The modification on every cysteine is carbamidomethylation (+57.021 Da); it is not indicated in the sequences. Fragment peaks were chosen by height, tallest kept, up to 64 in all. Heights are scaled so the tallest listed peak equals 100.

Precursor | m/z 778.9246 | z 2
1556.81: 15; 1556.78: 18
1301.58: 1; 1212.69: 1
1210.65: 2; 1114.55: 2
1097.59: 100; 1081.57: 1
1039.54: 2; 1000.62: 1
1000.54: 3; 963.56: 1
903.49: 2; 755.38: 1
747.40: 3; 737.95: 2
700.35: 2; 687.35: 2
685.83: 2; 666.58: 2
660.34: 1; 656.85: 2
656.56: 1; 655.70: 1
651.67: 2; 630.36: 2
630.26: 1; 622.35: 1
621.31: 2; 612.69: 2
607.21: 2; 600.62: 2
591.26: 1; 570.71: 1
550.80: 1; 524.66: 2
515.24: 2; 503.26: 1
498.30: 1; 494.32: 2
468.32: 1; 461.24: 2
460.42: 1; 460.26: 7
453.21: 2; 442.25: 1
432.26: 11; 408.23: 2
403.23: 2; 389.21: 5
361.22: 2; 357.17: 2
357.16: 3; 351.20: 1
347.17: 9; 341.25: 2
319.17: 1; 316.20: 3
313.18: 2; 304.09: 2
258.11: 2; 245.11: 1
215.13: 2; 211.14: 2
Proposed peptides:
1) AAFGLPPGVTVADVSR - probable
Molecular formula: C70H113N19O21
Calculated monoisotopic mass: 1555.8358 Da
Precursor mass error: -0.8 ppm
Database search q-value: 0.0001
Species: Caulobacter vibrioides
Specificity: one end was not made by the enzyme
Stretches of unproven order: A1-G4, G8-V9, T10-D13, V14-R16
Marked peaks:
ion	m/z
LP internal	211.14
b4	347.17
y3	361.22
b5-H2O	442.25
b5	460.26
y7	747.40
y9	903.49
y10	1000.54
y11	1097.59

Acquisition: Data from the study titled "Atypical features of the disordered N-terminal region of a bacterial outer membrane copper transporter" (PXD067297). The sample comes from Caulobacter vibrioides NA1000. Digestion: trypsin. Instrument = timsTOF Pro.